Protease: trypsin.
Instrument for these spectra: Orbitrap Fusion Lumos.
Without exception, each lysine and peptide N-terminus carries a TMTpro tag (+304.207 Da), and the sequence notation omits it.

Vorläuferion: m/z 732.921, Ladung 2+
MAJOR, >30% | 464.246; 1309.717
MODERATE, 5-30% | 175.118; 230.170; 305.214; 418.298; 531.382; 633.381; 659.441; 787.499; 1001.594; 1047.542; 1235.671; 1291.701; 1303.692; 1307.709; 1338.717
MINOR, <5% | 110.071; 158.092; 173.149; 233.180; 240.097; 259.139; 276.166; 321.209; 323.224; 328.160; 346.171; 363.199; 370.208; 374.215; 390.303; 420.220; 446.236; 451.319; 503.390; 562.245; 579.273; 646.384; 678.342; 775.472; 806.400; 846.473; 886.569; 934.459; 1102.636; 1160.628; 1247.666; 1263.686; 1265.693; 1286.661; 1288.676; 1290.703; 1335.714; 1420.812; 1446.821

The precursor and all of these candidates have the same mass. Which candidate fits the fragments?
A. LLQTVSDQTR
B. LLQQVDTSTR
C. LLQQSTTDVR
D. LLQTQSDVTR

B = LLQQVDTSTR. A count of matched b and y ions gives 9 for A, 16 for B, 10 for C and 9 for D.

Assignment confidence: 0.99
Fragment matches:
158.092 y(1)-NH3
175.118 y(1)
259.139 y(2)-NH3
276.166 y(2)
305.214 intact tag
346.171 y(3)-NH3
363.199 y(3)
370.208 internal LQQ
390.303 a(1)
418.298 b(1)
446.236 y(4)-H2O
464.246 y(4)
503.390 a(2)
531.382 b(2)
562.245 y(5)-NH3
579.273 y(5)
659.441 b(3)
678.342 y(6)
787.499 b(4)
806.400 y(7)
886.569 b(5)
934.459 y(8)
1001.594 b(6)
1047.542 y(9)
1102.636 b(7)